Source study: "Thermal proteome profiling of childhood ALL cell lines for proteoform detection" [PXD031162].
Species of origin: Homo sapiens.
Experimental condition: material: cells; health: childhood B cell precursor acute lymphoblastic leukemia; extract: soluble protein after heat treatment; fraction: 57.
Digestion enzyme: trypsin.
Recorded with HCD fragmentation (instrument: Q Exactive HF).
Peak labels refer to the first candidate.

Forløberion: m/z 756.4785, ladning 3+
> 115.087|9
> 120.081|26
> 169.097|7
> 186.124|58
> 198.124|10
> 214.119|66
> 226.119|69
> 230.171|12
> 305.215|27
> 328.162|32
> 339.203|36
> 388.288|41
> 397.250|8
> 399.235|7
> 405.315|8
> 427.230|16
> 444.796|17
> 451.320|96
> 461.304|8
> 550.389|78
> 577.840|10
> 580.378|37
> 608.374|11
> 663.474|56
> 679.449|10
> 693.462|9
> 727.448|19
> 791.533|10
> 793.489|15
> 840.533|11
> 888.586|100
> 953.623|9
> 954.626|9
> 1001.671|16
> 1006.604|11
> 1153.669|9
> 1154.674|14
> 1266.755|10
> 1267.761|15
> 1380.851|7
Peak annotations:
451.320  y1
550.389  y2
663.474  y3
791.533  y4
888.586  y5
444.796  y5^2+
1001.671  y6
214.119  b2
328.162  b3
427.230  b4
1006.604  b6
1153.669  b7
1266.755  b8
186.124  a2
399.235  a4
198.124  PQ-CO internal
226.119  PQ internal
339.203  IPQ internal
580.378  FK(tmtpro) internal
679.449  VFK(tmtpro) internal
693.462  K(tmtpro)FI internal
727.448  FK(tmtpro)F internal
793.489  NVFK(tmtpro) internal
840.533  FK(tmtpro)FI internal
120.081  imm. F
305.215  intact tag
1267.761  b8 isotope
Peptide: NVNVFK(tmtpro)FIIPQIVK(tmtpro)
Reliability: 0.99
Elemental formula: C97[13C]14H181N21[15N]4O24
Theoretical neutral mass: 2266.4062 Da
Mass error: +3.3 ppm
Share of listed intensity explained: 85%
Protein match: L-lactate dehydrogenase B chain (LDHB, P07195)
Protein positions: 114-127
Protein's organism: Homo sapiens
Precursor neutral mass: 2266.414 Da
Residues whose order the peaks leave open: N1-V2, F5-K6